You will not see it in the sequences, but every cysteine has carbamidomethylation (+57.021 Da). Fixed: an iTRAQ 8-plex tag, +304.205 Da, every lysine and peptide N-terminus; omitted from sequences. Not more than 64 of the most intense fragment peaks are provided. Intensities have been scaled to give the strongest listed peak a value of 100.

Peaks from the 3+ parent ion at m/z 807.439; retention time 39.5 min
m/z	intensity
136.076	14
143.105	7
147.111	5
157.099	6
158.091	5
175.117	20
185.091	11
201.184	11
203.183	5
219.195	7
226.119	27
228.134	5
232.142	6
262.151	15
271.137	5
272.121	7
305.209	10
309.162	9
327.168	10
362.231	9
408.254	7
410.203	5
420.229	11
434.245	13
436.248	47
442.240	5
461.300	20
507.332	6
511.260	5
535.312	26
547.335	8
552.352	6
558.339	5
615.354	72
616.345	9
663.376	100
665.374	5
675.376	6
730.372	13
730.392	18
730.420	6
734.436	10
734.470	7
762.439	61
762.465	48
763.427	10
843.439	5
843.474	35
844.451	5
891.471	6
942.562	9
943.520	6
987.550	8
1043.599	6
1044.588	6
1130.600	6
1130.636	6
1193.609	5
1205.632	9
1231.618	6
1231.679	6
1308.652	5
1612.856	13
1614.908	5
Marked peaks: 175.117 = y1+; 232.142 = y2+; 558.339 = y5+; 615.354 = y6+; 730.392 = y7+; 843.474 = y8+; 1043.599 = y10+; 1130.600 = y11+; 1231.679 = y12+; 616.345 = y12++; 943.520 = y18++; 436.248 = b1+; 535.312 = b2+; 663.376 = b3+; 762.439 = b4+; 987.550 = b6+; 158.091 = y1-NH3+; 442.240 = y4-NH3+; 408.254 = a1+; 507.332 = a2+; 157.099 = int GV; 226.119 = int PQ; 228.134 = int VQ; 327.168 = int PQT
Proposed peptide: MVQVPQTTTSTVLDGVNIGR
Posterior probability: 99%
Not ruled out: nothing close
PTMs: only the fixed ones; Elemental formula: C96[13C]7H178N29[15N]O34S; Explained intensity: 58%; Bond coverage: 14 of 19; Measured neutral mass: 2419.295 Da

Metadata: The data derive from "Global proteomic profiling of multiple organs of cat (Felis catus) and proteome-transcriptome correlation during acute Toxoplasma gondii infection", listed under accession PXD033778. The sample derives from Felis catus. Experimental condition: time: 7 days post-infection. Protein digestion was performed with trypsin. Measured on TripleTOF 5600.